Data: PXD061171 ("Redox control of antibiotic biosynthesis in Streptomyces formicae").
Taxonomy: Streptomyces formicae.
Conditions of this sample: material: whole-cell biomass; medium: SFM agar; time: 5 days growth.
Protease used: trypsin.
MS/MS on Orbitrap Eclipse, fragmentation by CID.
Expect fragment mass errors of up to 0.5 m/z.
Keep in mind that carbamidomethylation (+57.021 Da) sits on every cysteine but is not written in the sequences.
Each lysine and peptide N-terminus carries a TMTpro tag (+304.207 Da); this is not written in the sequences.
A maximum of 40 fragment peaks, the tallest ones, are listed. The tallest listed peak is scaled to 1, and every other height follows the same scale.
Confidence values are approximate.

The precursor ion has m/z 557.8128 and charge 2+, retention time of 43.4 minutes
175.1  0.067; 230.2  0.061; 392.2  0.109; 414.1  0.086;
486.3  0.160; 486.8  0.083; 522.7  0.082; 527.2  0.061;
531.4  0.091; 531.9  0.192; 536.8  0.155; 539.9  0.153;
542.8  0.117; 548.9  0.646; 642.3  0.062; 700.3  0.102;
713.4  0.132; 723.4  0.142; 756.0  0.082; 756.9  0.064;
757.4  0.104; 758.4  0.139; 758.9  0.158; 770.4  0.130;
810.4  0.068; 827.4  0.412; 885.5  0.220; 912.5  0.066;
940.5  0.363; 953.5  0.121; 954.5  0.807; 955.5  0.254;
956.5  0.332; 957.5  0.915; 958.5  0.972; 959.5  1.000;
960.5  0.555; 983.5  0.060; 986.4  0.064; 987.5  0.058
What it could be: {"SYSAGGIR": 0.99}
Modified residues: only the fixed ones
Molecular formula: C42[13C]7H80N12[15N]2O15
Precursor mass error: +0.7 ppm
Intensity explained: 24%
Backbone bonds with an ion: 6 of 7
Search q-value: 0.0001
Measured neutral mass: 1113.611 Da
Ions assigned: 175.1 = y1 | 392.2 = b1 | 527.2 = a2 | 548.9 = p-H2O 2+ | 642.3 = b3 | 713.4 = b4 | 723.4 = y7 | 770.4 = b5 | 810.4 = b6-NH3 | 827.4 = b6 | 912.5 = a7 | 940.5 = b7